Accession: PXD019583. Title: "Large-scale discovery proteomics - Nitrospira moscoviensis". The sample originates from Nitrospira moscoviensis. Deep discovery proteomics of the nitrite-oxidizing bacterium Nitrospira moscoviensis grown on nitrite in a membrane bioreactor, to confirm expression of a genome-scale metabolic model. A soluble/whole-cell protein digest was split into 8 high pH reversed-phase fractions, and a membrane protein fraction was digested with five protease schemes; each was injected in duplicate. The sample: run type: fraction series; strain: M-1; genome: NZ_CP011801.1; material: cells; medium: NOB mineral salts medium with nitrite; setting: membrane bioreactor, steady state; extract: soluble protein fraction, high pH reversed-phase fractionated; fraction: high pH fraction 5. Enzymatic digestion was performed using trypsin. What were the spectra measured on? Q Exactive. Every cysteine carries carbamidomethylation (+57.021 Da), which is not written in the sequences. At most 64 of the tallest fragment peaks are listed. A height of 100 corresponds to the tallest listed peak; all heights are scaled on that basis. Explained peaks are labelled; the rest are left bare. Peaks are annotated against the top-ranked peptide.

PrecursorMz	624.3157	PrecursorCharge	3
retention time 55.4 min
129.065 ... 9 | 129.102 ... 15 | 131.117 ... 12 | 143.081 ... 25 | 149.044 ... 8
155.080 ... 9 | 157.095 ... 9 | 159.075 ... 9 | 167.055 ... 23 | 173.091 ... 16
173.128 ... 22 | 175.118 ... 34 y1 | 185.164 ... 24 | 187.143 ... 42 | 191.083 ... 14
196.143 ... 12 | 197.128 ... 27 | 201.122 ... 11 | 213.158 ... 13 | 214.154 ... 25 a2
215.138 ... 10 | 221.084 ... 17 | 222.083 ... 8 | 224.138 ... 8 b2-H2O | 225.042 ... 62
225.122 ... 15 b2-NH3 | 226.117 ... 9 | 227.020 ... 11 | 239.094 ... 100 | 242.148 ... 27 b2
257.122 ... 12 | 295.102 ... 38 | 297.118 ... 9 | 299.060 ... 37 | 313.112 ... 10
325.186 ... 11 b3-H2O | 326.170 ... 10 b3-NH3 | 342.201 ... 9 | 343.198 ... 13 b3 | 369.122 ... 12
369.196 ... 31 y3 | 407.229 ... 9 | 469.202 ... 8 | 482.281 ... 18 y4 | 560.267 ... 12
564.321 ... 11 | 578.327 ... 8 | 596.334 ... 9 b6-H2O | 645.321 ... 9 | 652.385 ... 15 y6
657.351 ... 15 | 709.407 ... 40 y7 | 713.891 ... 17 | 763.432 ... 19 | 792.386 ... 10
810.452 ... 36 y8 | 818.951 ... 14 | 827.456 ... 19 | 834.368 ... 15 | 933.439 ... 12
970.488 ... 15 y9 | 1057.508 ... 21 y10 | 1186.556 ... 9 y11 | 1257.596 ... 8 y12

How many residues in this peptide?
18 residues in total.

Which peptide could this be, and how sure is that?
  QLTVATAESCTGGLIGHR, firm, 99%

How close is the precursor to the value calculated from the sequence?
From the calculated m/z, 624.3195, an error of -6.1 ppm follows.

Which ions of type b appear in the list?
b2 and b3.

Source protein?
CinA-like protein (cinA, A0A0K2GDC1), residues 284 to 301.

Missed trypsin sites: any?
Zero missed sites.